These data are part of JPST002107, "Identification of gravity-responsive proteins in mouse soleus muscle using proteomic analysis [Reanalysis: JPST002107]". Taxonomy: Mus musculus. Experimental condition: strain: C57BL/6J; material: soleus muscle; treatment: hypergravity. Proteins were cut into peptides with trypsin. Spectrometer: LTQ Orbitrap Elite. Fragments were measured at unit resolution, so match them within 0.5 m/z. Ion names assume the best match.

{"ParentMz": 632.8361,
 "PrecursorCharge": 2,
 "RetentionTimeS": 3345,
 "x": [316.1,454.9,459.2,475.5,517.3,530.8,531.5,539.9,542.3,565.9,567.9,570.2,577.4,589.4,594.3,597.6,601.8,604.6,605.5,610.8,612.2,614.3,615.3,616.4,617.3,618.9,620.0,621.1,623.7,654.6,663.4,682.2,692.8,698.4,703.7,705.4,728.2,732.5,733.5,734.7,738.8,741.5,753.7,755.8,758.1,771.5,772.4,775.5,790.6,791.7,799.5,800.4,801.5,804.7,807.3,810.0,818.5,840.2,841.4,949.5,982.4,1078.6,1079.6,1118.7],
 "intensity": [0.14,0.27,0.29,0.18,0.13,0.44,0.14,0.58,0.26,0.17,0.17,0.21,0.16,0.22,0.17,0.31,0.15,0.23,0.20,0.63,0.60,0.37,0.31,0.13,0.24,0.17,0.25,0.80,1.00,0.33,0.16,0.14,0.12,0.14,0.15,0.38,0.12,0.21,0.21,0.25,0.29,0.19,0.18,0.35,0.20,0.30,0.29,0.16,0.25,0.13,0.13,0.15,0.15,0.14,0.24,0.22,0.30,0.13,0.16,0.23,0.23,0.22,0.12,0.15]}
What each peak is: 577.4 [y_4], 705.4 [y_5], 818.5 [y_6], 949.5 [y_7], 475.5 [y_7^2], 1078.6 [y_8], 539.9 [y_8^2], 589.4 [y_9^2], 316.1 [b_3], 1118.7 [b_9], 542.3 [b_5-18], 800.4 [b_7-17 or y_6-18], 623.7 [prec-18^2], 1079.6 [y_8 isotope]
Peptide call: SVEMLKEM[+57.0215]IK
Posterior probability: 0.55
Lower-ranked matches: SVEMLKE[+57.0215]MIK, probability 0.15
Measured neutral mass: 1263.658 Da